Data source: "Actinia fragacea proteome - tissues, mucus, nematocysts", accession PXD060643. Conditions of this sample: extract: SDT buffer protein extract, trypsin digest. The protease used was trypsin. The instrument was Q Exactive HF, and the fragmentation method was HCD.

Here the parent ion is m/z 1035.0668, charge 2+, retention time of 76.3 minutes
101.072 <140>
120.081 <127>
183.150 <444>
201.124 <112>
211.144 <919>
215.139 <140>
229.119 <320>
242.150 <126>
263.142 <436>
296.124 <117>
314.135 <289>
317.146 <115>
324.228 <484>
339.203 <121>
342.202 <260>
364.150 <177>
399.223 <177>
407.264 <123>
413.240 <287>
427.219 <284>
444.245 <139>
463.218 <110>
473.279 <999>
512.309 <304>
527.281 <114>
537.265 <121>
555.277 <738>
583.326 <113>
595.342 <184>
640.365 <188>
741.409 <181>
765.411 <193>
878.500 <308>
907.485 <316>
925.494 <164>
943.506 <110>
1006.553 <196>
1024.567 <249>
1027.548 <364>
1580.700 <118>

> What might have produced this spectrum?
VLEAVQTTTVPSEIQPLLM
Confidence: high, 99%

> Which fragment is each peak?
* 101.072 = Imm-Q
* 263.142 = y2
* 296.124 = internal PSE-H2O
* 314.135 = internal PSE
* 324.228 = internal PLL
* 339.203 = internal IQP
* 342.202 = b3
* 399.223 = internal TTVP
* 413.240 = b4
* 427.219 = internal PSEI
* 473.279 = y4
* 512.309 = b5
* 555.277 = internal PSEIQ
* 640.365 = b6
* 741.409 = b7
* 925.494 = b9-H2O
* 943.506 = b9
* 1024.567 = b10-H2O
* 1027.548 = y9

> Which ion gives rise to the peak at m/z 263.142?
It is y2 at m/z 263.142: the last 2 residues (LM), charge 1+.

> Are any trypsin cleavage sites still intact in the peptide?
Zero.

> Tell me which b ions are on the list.
b3, b4, b5, b6, b7 and b9.